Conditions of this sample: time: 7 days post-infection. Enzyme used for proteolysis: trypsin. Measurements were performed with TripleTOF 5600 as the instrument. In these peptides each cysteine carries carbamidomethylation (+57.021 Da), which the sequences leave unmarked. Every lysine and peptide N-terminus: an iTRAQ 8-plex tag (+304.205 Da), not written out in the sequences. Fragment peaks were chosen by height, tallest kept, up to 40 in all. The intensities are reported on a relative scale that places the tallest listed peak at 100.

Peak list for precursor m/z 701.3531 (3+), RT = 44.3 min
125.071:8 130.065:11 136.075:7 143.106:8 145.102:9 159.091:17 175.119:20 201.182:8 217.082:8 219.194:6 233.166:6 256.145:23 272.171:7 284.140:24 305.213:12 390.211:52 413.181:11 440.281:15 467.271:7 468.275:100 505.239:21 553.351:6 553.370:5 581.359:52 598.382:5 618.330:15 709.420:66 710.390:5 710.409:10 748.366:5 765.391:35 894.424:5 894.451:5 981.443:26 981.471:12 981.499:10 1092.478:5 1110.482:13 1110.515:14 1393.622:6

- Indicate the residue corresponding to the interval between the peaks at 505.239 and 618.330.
  Spacing 113.091 -> leucine or isoleucine (L/I), residue mass 113.084.

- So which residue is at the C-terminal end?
  It is arginine (R).

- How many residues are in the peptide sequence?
  Residues: 14.

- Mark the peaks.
  y(1) +R 175.12, y(3) +SQ 390.21, y(4) +D 505.24, y(5) +I 618.33, y(6) +F 765.39, y(7) +E 894.42, y(8) +S 981.47, y(9) +E 1110.52, y(11) +PW 1393.62, b(1) +Y 468.28, b(2) +I 581.36, b(3) +Q 709.42, y(6)-NH3 748.37, y(9)-H2O 1092.48, a(1) 440.28, a(2) 553.37, internal ES 217.08, internal PW-CO 256.15, internal PW 284.14, internal PWE 413.18, Y immonium 136.08, W immonium 159.09, whole tag 305.21

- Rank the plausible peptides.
  * YIQPWESEFIDSQR	near certain, 99%

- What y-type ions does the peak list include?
  y1, y3, y4, y5, y6, y7, y8, y9 and y11.

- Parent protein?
  MPN domain-containing protein (PRPF8, A0ABI8AJX8), residues 1406 to 1419.